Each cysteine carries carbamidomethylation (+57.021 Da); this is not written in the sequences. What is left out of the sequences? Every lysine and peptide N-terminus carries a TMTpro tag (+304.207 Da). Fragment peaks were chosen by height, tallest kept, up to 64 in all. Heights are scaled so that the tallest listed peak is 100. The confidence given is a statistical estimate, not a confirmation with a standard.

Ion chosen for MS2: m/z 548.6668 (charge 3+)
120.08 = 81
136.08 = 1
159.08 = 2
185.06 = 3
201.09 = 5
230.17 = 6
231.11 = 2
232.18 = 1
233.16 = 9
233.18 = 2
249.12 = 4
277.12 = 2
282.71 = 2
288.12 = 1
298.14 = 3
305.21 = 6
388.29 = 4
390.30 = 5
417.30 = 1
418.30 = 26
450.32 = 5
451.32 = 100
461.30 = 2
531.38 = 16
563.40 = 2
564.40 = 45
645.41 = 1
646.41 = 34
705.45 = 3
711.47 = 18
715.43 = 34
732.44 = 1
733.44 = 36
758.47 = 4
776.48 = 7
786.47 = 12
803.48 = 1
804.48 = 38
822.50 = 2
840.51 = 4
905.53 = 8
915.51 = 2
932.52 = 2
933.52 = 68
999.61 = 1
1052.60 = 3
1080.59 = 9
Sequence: ILDSAEFIK
Reliability: confident, 99%
Elemental formula: C64[13C]14H128N12[15N]4O21
Monoisotopic mass: 1642.9791 Da
Protein: General transcription factor II-I (Gtf2i, Q5U2Y1)
Position in protein: 910-918
Species: Rattus norvegicus
Stretches of unproven order: none
Ion assignments:
451.32,y1
564.40,y2
282.71,y2++
711.47,y3
840.51,y4
418.30,b1
531.38,b2
646.41,b3
733.44,b4
804.48,b5
933.52,b6
1080.59,b7
822.50,y4-H2O
715.43,b4-H2O
786.47,b5-H2O
915.51,b6-H2O
390.30,a1
705.45,a4
776.48,a5
905.53,a6
1052.60,a7
159.08,SA internal
201.09,AE internal
249.12,EF-CO internal
277.12,EF internal
288.12,SAE internal
120.08,immonium F
305.21,cleaved tag

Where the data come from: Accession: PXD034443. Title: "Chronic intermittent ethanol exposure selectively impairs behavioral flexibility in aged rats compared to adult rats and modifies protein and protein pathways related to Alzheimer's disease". Sample species: Rattus norvegicus. Sample conditions: material: hippocampus; time: young adult (8 weeks old at start); tmt mix: ethanol gavage and water gavage rats; fraction: 7. Peptides were produced with trypsin as the protease. The spectra were recorded on Q Exactive HF.